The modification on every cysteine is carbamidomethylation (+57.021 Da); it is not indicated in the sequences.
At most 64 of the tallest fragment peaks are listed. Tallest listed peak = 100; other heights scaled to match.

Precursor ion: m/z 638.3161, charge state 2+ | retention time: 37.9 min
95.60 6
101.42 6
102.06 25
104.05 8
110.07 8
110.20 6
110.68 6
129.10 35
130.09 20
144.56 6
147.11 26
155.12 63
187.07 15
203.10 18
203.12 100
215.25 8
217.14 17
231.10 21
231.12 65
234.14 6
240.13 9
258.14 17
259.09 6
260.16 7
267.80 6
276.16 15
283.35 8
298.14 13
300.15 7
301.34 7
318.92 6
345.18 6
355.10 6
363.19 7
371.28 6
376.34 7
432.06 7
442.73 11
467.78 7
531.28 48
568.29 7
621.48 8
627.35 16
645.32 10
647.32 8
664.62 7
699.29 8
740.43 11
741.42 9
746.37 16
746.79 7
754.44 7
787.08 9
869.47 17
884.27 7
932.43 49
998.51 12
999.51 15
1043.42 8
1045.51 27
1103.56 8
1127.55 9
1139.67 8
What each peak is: y_1 (147.11), y_2 (234.14), y_3 (363.19), y_5 (531.28), y_6 (645.32), y_7 (746.37), y_9 (932.43), y_10 (1045.51), b_2 (231.12), y_1-H2O (129.10), y_1-NH3 (130.09), y_3-H2O (345.18), a_2 (203.12), int(GE) (187.07), int(ET-CO) (203.10), int(ET) (231.10), int(PAE) (298.14), int(LGE) (300.15), immonium E (102.06), immonium M (104.05)
Candidate: VMLGETNPAESK
Match confidence: almost certain
Other candidates: none
Calculated monoisotopic mass: 1274.6177 Da
Explained intensity: 55%
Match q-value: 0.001
From protein: Nucleoside diphosphate kinase (LOC127372923, A0A8C4GH80)
Organism: Dicentrarchus labrax
Order not shown by the fragments: V1-M2, G4-E5, P8-A9

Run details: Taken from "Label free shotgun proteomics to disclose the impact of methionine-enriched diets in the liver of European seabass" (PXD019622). The sample analysed here came from Dicentrarchus labrax. European seabass juveniles were fed plant-based diets with four dietary methionine levels (0.77%, 1%, 1.36% and 1.66% w/w; 1% is the reference diet) for 85 days in triplicate tanks. Liver proteomes of three fish per tank (nine per diet) were compared by label-free shotgun proteomics to assess the hepatic response to methionine supplementation. Recorded for this sample: material: liver; time: 85 days of feeding. Digestion protease: trypsin. Which instrument? Q Exactive.